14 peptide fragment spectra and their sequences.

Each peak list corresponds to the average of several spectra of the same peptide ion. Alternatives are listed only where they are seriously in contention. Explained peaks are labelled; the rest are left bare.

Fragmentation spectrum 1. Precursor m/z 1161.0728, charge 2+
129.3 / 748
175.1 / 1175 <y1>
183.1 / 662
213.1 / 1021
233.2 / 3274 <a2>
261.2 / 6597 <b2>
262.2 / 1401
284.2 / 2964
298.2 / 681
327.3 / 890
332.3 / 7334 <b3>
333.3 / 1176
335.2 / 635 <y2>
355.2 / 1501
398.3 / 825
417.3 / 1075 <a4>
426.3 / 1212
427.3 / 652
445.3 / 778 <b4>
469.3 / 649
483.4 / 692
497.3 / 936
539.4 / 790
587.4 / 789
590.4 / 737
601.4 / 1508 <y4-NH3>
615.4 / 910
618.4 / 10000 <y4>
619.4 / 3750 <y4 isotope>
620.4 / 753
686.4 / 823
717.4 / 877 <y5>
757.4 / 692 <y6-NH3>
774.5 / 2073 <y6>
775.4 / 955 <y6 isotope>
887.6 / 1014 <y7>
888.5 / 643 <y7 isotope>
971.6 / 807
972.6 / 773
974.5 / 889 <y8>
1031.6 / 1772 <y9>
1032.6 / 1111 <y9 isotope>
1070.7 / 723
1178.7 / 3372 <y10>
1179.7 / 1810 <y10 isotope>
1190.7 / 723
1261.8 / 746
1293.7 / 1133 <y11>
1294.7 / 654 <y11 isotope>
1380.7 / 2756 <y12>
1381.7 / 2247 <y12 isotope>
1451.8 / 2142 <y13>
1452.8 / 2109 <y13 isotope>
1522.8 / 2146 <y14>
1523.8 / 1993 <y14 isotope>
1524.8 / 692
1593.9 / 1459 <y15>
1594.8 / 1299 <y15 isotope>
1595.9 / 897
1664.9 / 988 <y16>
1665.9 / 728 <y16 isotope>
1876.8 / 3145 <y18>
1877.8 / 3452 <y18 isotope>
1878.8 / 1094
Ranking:
#1 FLALPDAAAASDFGSLGVPWC(+57.02)R (confidence 99%)
PTMs: carbamidomethylation on C21
Intensity explained: 74%
Backbone bonds with an ion: 18 of 21

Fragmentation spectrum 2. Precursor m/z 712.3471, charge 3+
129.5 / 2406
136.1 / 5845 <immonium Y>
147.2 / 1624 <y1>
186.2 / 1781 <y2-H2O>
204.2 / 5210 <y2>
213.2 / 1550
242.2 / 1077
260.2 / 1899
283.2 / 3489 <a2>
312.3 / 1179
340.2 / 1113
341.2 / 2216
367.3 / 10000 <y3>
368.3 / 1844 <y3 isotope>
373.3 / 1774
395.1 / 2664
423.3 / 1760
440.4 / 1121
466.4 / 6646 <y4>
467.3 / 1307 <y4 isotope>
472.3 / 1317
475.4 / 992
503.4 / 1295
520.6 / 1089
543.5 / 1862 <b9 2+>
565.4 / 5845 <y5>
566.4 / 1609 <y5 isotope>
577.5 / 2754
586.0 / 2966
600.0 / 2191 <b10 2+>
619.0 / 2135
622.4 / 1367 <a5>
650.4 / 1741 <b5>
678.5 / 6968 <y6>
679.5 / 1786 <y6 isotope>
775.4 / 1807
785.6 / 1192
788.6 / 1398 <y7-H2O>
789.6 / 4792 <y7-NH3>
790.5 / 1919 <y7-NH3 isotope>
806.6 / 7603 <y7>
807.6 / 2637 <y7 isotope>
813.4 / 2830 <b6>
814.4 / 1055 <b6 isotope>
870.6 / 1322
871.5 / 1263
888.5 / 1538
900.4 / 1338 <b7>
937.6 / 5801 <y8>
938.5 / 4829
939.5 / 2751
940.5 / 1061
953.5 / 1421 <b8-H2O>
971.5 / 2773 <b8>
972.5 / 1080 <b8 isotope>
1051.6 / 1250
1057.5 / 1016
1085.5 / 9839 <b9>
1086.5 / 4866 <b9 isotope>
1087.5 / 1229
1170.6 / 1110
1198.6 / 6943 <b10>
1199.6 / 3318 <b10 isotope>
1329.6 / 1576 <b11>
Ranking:
#1 FYDSHYSANLMQLVVYGK (confidence 99%)
PTMs: none
Intensity explained: 70%
Backbone bonds with an ion: 13 of 17

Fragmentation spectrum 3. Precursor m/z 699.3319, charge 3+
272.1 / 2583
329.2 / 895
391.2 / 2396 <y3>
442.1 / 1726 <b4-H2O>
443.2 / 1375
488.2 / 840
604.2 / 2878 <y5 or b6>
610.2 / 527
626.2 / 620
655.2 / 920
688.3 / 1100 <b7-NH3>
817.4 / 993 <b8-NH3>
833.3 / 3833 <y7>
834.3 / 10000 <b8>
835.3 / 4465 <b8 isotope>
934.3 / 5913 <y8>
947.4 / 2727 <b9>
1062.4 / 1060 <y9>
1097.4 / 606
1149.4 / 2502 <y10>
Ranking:
#1 KVMTSGTEISQTNDNVEDK (confidence 90%)
PTMs: none
Intensity explained: 83%
Backbone bonds with an ion: 6 of 18

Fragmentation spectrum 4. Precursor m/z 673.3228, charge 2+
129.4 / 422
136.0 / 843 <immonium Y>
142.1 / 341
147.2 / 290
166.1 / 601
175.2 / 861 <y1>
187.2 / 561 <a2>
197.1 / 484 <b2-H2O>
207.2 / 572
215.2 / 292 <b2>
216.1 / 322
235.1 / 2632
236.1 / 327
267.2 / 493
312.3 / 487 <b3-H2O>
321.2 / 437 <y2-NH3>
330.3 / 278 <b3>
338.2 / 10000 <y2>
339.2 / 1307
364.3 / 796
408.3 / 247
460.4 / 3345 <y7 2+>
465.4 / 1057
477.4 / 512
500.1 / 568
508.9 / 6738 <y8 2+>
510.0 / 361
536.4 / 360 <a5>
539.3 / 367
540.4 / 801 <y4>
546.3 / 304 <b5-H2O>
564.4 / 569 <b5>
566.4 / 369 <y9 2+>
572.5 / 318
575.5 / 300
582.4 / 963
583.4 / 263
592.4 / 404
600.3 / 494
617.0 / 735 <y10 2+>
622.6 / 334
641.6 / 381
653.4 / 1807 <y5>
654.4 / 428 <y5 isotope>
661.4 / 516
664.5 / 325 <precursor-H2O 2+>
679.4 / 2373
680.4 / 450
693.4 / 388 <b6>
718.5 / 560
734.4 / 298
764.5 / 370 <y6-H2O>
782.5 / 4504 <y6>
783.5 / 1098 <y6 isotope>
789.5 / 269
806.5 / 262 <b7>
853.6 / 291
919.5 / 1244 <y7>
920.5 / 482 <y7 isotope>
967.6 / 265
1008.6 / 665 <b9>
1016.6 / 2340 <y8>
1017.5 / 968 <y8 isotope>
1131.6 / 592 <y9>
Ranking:
#1 ITDPHELSDYR (confidence 99%)
PTMs: none
Intensity explained: 69%
Backbone bonds with an ion: 9 of 10

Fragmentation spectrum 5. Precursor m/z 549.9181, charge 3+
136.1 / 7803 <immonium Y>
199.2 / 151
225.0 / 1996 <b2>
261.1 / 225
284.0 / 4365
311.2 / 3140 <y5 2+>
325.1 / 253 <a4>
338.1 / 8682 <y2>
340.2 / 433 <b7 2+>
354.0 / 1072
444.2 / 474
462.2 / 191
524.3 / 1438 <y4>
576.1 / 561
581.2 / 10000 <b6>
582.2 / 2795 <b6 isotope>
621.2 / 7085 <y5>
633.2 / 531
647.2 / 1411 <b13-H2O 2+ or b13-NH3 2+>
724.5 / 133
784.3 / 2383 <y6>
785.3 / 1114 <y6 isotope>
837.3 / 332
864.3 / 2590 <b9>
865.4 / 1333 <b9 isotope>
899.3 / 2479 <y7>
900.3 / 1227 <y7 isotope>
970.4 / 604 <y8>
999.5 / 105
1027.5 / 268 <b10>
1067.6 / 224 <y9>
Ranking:
#1 HSGALDPADYPADYR (confidence 99%)
PTMs: none
Intensity explained: 88%
Backbone bonds with an ion: 8 of 14
Organism: Zea mays

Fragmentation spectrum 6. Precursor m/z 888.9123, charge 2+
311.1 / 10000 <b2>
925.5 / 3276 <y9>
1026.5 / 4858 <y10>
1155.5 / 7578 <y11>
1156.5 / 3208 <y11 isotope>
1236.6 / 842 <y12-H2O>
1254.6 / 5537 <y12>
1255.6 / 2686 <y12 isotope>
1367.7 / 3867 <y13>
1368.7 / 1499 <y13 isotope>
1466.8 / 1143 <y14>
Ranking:
#1 FYVLVETTGSDESSDK (confidence 90%)
PTMs: none
Intensity explained: 100%
Backbone bonds with an ion: 6 of 15

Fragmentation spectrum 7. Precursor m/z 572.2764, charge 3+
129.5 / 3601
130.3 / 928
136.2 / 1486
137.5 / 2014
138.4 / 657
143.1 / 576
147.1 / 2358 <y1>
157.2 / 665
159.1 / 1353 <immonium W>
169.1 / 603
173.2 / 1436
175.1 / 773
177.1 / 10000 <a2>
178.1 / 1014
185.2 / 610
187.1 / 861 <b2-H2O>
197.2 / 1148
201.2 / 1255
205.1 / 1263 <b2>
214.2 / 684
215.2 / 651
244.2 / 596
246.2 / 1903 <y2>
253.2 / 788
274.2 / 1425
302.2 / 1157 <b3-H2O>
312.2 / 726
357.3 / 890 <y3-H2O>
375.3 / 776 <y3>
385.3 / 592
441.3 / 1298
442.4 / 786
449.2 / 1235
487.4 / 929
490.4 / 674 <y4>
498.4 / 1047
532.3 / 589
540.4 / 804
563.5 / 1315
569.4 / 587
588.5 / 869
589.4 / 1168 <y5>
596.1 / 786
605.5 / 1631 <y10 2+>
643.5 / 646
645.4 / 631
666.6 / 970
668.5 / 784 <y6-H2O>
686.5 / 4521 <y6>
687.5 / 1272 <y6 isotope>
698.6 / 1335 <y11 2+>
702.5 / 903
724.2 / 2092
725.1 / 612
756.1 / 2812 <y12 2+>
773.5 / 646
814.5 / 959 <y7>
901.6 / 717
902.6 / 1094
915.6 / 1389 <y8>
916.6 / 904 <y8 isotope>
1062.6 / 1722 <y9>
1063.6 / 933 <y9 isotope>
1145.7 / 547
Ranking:
#1 GFDWM(+15.99)FTKPVDEVK (confidence 95%)
PTMs: oxidation on M5
Intensity explained: 50%
Backbone bonds with an ion: 12 of 13

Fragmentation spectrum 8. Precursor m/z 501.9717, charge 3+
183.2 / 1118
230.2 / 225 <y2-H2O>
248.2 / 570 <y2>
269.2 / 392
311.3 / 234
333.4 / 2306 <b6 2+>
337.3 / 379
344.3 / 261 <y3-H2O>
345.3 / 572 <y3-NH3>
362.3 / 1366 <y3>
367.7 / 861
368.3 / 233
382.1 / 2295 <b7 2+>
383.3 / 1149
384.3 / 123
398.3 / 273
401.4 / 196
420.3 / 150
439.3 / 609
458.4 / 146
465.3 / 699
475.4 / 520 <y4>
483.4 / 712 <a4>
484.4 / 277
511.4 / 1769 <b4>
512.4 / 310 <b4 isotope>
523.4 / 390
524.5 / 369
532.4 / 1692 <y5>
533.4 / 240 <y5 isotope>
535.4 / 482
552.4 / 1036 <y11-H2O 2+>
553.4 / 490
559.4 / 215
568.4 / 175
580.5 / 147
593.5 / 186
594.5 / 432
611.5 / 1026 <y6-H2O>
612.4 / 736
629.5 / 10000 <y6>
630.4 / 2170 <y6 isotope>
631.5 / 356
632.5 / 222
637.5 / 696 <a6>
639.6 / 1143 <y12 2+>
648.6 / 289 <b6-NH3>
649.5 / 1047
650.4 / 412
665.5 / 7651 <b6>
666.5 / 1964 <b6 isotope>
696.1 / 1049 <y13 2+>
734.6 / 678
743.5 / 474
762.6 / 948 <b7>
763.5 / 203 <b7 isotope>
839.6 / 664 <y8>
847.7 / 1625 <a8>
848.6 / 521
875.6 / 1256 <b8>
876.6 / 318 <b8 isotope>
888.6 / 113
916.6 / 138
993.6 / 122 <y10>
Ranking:
#1 ILRQPGPLPGINTK (confidence 99%)
PTMs: none
Intensity explained: 76%
Backbone bonds with an ion: 10 of 13

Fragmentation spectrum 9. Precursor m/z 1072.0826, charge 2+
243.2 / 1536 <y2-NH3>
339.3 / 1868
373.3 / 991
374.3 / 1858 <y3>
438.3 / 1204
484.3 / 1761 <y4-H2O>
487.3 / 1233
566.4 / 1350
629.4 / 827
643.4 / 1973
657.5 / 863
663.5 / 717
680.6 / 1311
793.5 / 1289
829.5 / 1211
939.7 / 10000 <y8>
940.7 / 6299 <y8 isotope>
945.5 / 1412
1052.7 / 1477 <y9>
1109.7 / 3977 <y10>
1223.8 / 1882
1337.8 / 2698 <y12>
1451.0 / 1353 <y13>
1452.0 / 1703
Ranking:
#1 GAFAAQM(+15.99)IDLGLPQIVQNLK (confidence 90%)
PTMs: oxidation on M7
Intensity explained: 61%
Backbone bonds with an ion: 6 of 19

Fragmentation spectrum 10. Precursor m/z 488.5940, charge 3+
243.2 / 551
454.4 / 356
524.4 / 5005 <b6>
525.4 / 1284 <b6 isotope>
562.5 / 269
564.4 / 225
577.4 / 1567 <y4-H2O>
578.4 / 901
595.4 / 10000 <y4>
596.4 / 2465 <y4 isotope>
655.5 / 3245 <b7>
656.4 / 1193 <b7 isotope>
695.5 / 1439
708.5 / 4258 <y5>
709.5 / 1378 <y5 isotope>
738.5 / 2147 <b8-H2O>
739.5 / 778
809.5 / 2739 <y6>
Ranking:
#1 KPVAGAMTLEYQR (confidence 90%)
PTMs: none
Intensity explained: 89%
Backbone bonds with an ion: 4 of 12

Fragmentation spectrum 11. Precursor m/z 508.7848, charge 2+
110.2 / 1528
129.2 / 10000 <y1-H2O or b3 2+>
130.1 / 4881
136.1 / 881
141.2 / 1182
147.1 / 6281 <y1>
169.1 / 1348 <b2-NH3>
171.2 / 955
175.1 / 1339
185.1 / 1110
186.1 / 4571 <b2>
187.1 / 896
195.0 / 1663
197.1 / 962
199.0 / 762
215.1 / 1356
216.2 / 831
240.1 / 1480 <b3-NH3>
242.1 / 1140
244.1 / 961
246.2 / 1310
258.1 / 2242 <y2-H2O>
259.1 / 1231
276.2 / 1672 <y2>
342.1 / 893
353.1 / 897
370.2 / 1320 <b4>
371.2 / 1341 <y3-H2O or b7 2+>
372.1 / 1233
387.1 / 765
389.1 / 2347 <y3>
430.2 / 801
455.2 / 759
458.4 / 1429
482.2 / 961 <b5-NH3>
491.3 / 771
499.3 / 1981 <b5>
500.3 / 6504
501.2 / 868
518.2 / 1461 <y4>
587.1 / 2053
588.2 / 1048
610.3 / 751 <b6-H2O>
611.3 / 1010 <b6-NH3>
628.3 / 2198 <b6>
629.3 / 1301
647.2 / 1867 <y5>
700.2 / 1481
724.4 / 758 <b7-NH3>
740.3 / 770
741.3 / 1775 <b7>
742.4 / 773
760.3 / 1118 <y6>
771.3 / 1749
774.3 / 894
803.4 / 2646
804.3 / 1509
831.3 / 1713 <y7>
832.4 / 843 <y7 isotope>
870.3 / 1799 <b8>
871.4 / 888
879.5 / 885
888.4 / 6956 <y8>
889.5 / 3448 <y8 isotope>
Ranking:
#1 KGAIEELEK (confidence 99%)
PTMs: none
Intensity explained: 53%
Backbone bonds with an ion: 8 of 8
Organism: Zea mays

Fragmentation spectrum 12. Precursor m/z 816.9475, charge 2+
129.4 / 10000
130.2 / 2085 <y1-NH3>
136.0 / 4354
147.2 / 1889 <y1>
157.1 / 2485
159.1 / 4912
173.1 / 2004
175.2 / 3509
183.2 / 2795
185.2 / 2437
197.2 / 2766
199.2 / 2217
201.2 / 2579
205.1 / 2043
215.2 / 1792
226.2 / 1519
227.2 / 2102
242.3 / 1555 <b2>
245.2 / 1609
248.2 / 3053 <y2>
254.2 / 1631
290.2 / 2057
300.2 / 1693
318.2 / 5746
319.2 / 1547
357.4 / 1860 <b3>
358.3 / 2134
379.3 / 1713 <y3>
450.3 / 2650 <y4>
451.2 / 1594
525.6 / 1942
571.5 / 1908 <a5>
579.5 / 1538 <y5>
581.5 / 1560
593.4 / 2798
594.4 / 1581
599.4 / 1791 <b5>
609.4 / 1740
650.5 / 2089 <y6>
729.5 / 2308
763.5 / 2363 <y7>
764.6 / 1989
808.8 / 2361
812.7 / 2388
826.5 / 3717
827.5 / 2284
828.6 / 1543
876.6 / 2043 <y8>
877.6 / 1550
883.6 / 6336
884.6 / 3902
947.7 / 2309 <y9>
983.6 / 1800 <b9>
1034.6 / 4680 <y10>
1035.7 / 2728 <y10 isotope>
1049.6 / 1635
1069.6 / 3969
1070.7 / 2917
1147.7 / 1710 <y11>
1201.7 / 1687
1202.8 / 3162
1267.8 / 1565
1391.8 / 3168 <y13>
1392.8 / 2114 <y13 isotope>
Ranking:
#1 KIDELSALLAEAMTK (confidence 99%)
PTMs: none
Intensity explained: 28%
Backbone bonds with an ion: 13 of 14

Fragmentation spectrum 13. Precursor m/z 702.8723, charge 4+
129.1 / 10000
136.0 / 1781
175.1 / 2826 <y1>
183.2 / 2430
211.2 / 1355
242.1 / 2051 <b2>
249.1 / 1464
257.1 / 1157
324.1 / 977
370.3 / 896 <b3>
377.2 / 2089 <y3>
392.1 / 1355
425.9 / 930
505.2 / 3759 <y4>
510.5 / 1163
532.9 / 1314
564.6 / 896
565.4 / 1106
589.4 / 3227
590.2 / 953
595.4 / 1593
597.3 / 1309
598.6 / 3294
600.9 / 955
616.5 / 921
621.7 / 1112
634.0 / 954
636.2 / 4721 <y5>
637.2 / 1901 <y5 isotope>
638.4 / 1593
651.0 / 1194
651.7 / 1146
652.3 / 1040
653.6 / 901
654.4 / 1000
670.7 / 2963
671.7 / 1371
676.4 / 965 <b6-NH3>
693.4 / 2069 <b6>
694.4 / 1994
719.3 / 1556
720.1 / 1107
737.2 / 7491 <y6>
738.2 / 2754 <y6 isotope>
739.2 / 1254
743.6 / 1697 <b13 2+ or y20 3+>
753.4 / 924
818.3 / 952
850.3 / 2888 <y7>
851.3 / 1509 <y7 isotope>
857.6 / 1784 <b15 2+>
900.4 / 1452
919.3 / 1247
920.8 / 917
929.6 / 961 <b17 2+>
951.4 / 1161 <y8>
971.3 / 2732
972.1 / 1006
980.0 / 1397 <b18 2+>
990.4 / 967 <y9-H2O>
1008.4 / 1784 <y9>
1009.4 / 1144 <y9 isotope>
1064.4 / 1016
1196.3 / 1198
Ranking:
#1 IKKPILLIHGEQDNNSGTLTMQSDR (confidence 99%)
PTMs: none
Intensity explained: 40%
Backbone bonds with an ion: 12 of 24

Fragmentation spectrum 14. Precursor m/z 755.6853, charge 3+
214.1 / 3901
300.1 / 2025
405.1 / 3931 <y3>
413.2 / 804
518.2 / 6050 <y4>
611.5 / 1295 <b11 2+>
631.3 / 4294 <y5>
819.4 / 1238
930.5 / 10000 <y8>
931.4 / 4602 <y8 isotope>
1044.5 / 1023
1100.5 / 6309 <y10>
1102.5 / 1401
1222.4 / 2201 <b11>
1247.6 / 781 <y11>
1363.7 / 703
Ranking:
#1 FM(+15.99)SSSEAM(+15.99)DFGLLDALLETR (confidence 90%)
PTMs: oxidation on M2 and oxidation on M8
Intensity explained: 78%
Backbone bonds with an ion: 7 of 19

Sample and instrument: The sample comes from Zea mays. MS2 fragmentation method: HCD. Fragment masses are of low resolution, good to about 0.5 m/z.